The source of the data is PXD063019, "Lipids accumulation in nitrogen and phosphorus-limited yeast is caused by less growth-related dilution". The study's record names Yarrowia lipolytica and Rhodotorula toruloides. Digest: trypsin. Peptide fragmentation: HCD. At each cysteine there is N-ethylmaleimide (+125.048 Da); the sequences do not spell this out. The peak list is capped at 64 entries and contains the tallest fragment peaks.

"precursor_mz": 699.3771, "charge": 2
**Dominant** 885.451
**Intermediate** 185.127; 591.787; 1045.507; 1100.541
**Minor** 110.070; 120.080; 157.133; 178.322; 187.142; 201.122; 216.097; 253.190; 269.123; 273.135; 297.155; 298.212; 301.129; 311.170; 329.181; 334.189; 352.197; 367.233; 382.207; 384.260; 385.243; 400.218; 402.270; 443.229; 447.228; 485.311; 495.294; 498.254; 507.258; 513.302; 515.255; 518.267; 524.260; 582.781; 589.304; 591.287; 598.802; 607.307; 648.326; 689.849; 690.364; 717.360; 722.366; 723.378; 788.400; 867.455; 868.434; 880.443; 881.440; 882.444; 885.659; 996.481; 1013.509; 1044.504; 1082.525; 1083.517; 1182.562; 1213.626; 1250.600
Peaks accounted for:
157.133: a(2)
185.127: b(2)
201.122: int LS
216.097: int SQ
297.155: int QPA
298.212: b(3)
311.170: int LSQ-H2O
329.181: int LSQ
367.233: b(4)-H2O
385.243: b(4)
443.229: y(9)++
447.228: y(4)
495.294: b(5)-H2O
498.254: y(10)-H2O++
507.258: y(10)++
513.302: b(5)
518.267: y(5)
589.304: y(6)
598.802: y(12)-NH3++
690.364: parent-H2O++
717.360: y(7)
788.400: y(8)
885.451: y(9)
996.481: y(10)-NH3
1013.509: y(10)
1082.525: y(11)-H2O
1083.517: y(11)-NH3
1100.541: y(11)
1213.626: y(12)
Potential peptides:
1. ALLSQPAQAASNAR	high, 99%
Modifications: none
Molecular formula: C58H100N20O20
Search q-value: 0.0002
Precursor neutral mass: 1396.740 Da
Order not fixed by the main ion series: A1-L2, S11-R14